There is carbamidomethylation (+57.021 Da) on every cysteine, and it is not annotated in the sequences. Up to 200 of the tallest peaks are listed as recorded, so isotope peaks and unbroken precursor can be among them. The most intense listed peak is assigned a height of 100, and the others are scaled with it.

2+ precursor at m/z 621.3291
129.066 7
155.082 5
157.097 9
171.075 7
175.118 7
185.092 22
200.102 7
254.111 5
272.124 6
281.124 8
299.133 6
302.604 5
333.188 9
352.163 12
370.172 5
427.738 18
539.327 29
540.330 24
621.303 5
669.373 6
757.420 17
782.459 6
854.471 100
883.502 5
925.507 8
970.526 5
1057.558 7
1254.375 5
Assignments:
- 854.471: y8+
- 427.738: y8++
- 757.420: y7+
- 333.188: y3+
- 925.507: y9+
- 175.118: y1+
- 129.066: b2+
- 299.133: b4-H2O+
- 370.172: b5-H2O+
Leading candidate: GASTAPPLVDSAR (prob. 0.99)
Chemical formula: C52H88N16O19
Share of listed intensity explained: 50%
Backbone bonds with an ion: 6 of 12
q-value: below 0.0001
Stretches of unproven order: G1-A2, S3-T4, P7-D10, S11-A12

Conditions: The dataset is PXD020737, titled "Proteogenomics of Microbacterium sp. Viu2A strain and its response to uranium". Sample: Microbacterium sp. Recorded for this sample: strain: Viu2A. Proteolysis: trypsin. The instrument used was Q Exactive HF.